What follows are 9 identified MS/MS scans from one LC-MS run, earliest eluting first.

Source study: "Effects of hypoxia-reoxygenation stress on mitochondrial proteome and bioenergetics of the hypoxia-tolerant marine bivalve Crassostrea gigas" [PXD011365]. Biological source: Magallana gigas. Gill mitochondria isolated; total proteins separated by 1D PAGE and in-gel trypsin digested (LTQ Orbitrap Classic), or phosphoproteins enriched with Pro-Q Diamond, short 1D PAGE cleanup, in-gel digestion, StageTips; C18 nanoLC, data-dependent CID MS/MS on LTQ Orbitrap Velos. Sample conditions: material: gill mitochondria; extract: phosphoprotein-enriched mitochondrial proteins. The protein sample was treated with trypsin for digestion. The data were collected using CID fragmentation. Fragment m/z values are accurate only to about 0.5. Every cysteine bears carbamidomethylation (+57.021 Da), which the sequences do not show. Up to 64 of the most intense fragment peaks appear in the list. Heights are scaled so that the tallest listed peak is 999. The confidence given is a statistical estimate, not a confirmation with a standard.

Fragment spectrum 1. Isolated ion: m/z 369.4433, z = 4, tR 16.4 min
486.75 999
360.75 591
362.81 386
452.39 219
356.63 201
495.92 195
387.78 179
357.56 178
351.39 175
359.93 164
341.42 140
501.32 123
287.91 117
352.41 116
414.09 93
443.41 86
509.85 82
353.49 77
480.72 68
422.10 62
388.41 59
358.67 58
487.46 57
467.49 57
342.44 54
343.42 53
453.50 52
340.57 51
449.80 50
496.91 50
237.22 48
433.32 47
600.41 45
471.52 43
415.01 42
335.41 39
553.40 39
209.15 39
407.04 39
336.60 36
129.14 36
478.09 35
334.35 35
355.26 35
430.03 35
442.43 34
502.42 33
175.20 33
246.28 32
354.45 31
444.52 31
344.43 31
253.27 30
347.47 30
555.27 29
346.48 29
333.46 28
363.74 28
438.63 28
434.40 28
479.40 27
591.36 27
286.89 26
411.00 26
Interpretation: QKISDEAEAEKAR
How sure: 0.99
Share of listed intensity explained: 31% | Bonds covered: 7 of 12 | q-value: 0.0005
Assigned peaks: b9^2 (486.75), y8^2 (452.39), y7^2 (387.78), b6^2 (351.39), y5^2 (287.91), y9^2 (509.85), y1 (175.20), y2 (246.28)

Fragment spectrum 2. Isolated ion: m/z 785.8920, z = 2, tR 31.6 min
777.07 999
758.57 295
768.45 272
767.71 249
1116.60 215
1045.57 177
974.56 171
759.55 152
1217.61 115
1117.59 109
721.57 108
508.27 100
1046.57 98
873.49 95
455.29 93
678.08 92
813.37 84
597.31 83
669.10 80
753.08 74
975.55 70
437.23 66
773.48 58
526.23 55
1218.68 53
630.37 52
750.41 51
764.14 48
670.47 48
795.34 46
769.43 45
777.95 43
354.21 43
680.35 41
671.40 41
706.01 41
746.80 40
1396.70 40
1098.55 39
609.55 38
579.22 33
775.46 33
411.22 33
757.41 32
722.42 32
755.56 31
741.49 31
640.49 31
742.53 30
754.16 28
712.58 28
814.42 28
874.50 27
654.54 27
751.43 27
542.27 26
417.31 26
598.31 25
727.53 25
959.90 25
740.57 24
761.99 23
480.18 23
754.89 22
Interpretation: [Acetyl]-SSHTAATDKNVLER
How sure: 0.99
Share of listed intensity explained: 70% | Bonds covered: 11 of 13 | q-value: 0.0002
Assigned peaks: p-H2O^2 (777.07), y6 (758.57), y10 (1116.60), y9 (1045.57), y8 (974.56), y6 M+1 (759.55), y11 (1217.61), y10 M+1 (1117.59), y13^2 (721.57), b5-H2O (508.27), y9 M+1 (1046.57), y7 (873.49), b4 (455.29), y12^2 (678.08), b8 (813.37), b6 (597.31), y12-H2O^2 (669.10), y8 M+1 (975.55), b5 (526.23), y11 M+1 (1218.68), y5 (630.37), b8-H2O (795.34), b3 (354.21), b7-H2O (680.35), b13 (1396.70), y10-H2O (1098.55), b6-H2O (579.22), y6-NH3 (741.49), b8 M+1 (814.42), y7 M+1 (874.50), y3 (417.31), b6 M+1 (598.31)

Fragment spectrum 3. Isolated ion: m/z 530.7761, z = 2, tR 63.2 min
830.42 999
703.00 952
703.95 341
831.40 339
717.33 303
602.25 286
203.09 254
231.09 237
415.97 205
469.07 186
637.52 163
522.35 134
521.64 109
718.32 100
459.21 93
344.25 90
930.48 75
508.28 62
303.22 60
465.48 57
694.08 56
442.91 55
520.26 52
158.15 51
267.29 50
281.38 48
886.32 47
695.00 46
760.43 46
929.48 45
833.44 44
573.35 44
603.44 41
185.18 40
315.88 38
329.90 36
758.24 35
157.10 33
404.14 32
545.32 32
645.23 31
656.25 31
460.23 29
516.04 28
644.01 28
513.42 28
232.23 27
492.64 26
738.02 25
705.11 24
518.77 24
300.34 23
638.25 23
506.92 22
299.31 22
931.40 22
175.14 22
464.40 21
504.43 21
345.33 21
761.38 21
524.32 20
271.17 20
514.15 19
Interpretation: MVLDGEIQR
How sure: 0.99
Share of listed intensity explained: 52% | Bonds covered: 8 of 8 | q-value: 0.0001
Assigned peaks: y7 (830.42), y7 M+1 (831.40), y6 (717.33), y5 (602.25), a2 (203.09), b2 (231.09), y7^2 (415.97), p-H2O^2 (521.64), y6 M+1 (718.32), b4 (459.21), b3 (344.25), y2 (303.22), y1-NH3 (158.15), b8 (886.32), y8 (929.48), y5 M+1 (603.44), y1-H2O (157.10), y4 (545.32), b6 (645.23), b4 M+1 (460.23), y1 (175.14)

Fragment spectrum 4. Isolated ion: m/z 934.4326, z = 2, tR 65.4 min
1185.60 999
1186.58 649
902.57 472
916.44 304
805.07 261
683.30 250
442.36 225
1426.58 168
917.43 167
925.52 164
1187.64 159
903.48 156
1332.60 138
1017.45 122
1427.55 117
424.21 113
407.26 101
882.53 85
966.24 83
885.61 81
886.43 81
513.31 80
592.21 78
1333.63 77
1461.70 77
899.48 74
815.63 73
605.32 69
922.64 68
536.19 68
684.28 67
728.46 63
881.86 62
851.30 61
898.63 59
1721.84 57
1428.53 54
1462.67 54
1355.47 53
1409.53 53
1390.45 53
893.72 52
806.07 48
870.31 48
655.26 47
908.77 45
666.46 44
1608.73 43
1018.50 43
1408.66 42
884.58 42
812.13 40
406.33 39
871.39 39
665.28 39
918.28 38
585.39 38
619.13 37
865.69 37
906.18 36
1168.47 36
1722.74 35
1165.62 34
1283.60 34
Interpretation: CVFEM[Oxidation]PADSSSQAPVVK
How sure: 0.99
Share of listed intensity explained: 70% | Bonds covered: 10 of 16 | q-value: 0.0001
Assigned peaks: y12 (1185.60), y12 M+1 (1186.58), y9 (902.57), y15^2 (805.07), b5 (683.30), y4 (442.36), b13 (1426.58), p-H2O^2 (925.52), y9 M+1 (903.48), y13 (1332.60), y10 (1017.45), b13 M+1 (1427.55), y4-H2O (424.21), b3 (407.26), b8 (966.24), y5 (513.31), y13 M+1 (1333.63), y14 (1461.70), b4 (536.19), b5 M+1 (684.28), y7 (728.46), b7 (851.30), b16 (1721.84), y14 M+1 (1462.67), b12 (1355.47), b13-NH3 (1409.53), a5 (655.26), y15 (1608.73), y10 M+1 (1018.50), b13-H2O (1408.66), y9-H2O (884.58), b5-H2O (665.28), b16 M+1 (1722.74)

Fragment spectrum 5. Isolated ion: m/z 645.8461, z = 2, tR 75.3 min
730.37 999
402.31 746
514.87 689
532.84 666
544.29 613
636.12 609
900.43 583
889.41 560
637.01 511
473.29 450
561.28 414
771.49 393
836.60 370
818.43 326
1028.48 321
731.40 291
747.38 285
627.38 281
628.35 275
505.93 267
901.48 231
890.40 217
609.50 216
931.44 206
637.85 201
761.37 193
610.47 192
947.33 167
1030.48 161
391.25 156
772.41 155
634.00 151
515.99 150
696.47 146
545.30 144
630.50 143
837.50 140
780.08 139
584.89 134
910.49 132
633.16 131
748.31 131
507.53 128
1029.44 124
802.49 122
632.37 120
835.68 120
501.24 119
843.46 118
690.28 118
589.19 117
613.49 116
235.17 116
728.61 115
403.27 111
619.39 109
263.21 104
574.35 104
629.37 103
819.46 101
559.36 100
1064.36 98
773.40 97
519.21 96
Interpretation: YVQGLWAAPASK
How sure: 0.99
Share of listed intensity explained: 50% | Bonds covered: 7 of 11 | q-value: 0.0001
Assigned peaks: y7 (730.37), y4 (402.31), y10^2 (514.87), y6 (544.29), y9 (900.43), b8 (889.41), y5 (473.29), b5 (561.28), b7 (818.43), y10 (1028.48), y7 M+1 (731.40), b6 (747.38), y9 M+1 (901.48), b8 M+1 (890.40), b3 (391.25), y6 M+1 (545.30), b6 M+1 (748.31), y10 M+1 (1029.44), y8 (843.46), a2 (235.17), y4 M+1 (403.27), b2 (263.21), b7 M+1 (819.46)

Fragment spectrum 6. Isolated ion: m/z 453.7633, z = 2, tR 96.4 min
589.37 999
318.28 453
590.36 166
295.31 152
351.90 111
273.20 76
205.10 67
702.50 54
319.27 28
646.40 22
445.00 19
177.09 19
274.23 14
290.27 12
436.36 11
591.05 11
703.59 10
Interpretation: GFIPAFVR
How sure: 0.90
Share of listed intensity explained: 92% | Bonds covered: 3 of 7 | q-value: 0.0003
Assigned peaks: y5 (589.37), b3 (318.28), y5 M+1 (590.36), y5^2 (295.31), y6^2 (351.90), b2 (205.10), y6 (702.50), a2 (177.09), y2 (274.23), y6 M+1 (703.59)

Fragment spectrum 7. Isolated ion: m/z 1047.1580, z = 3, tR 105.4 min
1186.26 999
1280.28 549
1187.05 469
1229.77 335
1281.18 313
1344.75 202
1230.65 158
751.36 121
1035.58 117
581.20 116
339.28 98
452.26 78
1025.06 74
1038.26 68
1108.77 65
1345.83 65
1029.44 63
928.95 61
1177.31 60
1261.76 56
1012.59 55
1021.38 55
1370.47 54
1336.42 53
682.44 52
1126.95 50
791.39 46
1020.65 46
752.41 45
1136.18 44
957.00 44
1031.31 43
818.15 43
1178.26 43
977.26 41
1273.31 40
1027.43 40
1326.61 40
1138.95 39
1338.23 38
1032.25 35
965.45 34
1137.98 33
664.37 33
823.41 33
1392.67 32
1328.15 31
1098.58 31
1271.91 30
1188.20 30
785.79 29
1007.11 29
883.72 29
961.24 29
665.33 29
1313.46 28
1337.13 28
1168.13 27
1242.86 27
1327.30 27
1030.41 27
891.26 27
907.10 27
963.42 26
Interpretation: [Gln->pyro-Glu]-QVQLETSPPTYASIVDSESGKKDDDYQR
How sure: 0.90
Share of listed intensity explained: 47% | Bonds covered: 6 of 27 | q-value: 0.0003
Assigned peaks: y21^2 (1186.26), y23^2 or b24^2 (1280.28), y22^2 (1229.77), y24^2 (1344.75), b7-H2O (751.36), y4 or b5 (581.20), b3 (339.28), b4 (452.26), b6 (682.44), y17^2 (957.00), b6-H2O (664.37), b9 (963.42)

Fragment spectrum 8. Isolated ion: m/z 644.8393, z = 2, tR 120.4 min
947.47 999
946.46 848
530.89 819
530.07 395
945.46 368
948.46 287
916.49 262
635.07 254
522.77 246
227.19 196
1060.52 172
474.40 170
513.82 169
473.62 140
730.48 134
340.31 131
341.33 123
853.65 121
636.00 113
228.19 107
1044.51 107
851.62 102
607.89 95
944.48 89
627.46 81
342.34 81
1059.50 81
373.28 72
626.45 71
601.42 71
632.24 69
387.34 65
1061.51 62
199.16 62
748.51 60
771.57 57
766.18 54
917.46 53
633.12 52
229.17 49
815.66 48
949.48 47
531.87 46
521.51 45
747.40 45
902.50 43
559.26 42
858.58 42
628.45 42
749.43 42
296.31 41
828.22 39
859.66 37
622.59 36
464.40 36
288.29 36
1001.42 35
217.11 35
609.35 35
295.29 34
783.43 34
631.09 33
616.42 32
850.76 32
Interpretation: MIQWEDVVLR
How sure: 0.90
Share of listed intensity explained: 19% | Bonds covered: 6 of 9 | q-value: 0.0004
Assigned peaks: y7 (916.49), y8^2 (522.77), b2-H2O (227.19), y8-H2O^2 (513.82), y6 (730.48), y8 (1044.51), b3 (373.28), y5 (601.42), y3 (387.34), y7 M+1 (917.46), b7 (902.50), b4 (559.26), y2 (288.29), b8 (1001.42), a2 (217.11)

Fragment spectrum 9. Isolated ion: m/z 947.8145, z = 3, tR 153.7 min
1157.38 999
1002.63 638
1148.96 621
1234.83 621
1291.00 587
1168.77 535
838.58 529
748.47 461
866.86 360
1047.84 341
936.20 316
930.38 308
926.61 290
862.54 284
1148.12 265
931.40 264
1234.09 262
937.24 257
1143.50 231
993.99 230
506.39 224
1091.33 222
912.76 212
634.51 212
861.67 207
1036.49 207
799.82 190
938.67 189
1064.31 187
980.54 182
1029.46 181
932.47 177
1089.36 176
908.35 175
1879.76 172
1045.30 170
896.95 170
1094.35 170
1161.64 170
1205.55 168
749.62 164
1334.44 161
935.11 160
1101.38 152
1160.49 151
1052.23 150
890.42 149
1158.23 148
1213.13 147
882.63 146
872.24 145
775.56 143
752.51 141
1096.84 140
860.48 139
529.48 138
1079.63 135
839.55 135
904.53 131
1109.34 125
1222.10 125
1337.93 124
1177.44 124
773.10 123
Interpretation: TGELQPLVASLQVEEEEQLNQMLSR
How sure: 0.90
Share of listed intensity explained: 41% | Bonds covered: 12 of 24 | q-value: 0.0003
Assigned peaks: y20^2 (1157.38), y17^2 (1002.63), b23^2 (1291.00), b21^2 (1168.77), b8 (838.58), y6 (748.47), y14^2 (866.86), b19^2 (1047.84), b16^2 (862.54), b22^2 (1234.09), y4 (506.39), y5 (634.51), y7 (861.67), y6 M+1 (749.62), b24^2 (1334.44), y18^2 (1052.23), b5 (529.48), b8 M+1 (839.55)